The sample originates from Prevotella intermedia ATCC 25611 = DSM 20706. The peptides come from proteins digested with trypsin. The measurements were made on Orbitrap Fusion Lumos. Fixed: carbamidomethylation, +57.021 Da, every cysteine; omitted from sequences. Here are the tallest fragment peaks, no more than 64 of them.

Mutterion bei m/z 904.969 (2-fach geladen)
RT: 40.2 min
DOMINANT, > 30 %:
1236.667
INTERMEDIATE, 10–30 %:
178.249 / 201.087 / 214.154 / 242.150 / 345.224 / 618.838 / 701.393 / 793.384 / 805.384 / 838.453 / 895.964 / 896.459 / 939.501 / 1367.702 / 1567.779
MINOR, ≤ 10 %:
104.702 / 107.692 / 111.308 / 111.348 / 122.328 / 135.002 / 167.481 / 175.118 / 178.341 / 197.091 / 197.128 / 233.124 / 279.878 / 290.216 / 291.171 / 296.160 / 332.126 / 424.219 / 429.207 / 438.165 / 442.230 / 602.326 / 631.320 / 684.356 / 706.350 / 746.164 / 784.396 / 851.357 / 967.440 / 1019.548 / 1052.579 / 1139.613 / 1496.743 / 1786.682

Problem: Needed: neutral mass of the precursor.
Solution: 1807.923 Da. Working: subtract the proton mass 1.00728 from the m/z, then multiply by 2.

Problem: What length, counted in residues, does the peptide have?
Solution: 17 residues.

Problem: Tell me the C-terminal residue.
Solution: The residue is arginine (R).

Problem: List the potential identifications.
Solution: QIAEMPSITHGIADVAR - firm

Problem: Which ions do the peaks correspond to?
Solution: {"1236.667": "y12", "939.501": "y9", "896.459": "p-NH3^2", "701.393": "y7", "618.838": "y12^2", "201.087": "internal AE", "1367.702": "y13", "214.154": "a2", "1567.779": "y15", "838.453": "y8", "345.224": "y3", "242.150": "b2", "895.964": "p-H2O^2", "424.219": "b4-H2O", "296.160": "b3-NH3", "1496.743": "y14", "1139.613": "y11", "631.320": "b12-NH3^2", "784.396": "y15^2", "442.230": "b4", "1052.579": "y10", "684.356": "y13^2", "175.118": "y1", "332.126": "internal AEM"}